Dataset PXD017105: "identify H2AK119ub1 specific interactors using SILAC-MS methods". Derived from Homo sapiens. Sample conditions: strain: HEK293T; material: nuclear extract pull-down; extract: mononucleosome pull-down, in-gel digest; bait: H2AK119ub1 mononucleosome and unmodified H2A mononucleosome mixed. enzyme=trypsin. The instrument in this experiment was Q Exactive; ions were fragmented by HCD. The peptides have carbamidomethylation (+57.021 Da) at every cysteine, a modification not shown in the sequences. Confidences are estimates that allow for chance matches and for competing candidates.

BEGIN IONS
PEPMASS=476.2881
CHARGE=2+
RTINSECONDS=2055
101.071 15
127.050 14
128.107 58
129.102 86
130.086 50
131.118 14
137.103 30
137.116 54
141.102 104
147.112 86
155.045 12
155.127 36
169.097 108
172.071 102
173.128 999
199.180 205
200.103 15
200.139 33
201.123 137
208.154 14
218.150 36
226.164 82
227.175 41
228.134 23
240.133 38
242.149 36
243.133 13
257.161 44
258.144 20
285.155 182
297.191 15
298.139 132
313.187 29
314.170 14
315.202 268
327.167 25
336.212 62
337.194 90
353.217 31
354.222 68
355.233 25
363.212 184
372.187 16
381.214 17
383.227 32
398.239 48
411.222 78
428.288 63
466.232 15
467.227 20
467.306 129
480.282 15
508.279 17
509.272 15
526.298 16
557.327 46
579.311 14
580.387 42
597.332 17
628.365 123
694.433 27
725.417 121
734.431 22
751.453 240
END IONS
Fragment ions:
155.127,y_1
467.306,y_4
694.433,y_6
751.453,y_7
201.123,b_2
258.144,b_3
137.116,y_1-H2O
734.431,y_7-NH3
240.133,b_3-H2O
173.128,a_2
285.155,internal GVQ
313.187,internal VNV
372.187,internal SGVQ
101.071,Imm-Q
Assignment: ISGVQVNVK[Label:13C(6)15N(2)]
Certainty: 95%
Mods: a heavy SILAC label on K9
Calculated mass: 950.5640 Da
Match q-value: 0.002
From protein: Chromodomain-helicase-DNA-binding protein 2 (CHD2, O14647)
Location: 1212-1220
Taxon: Homo sapiens
Residues whose order the peaks leave open: I1-S2, V4-Q5, V6-V8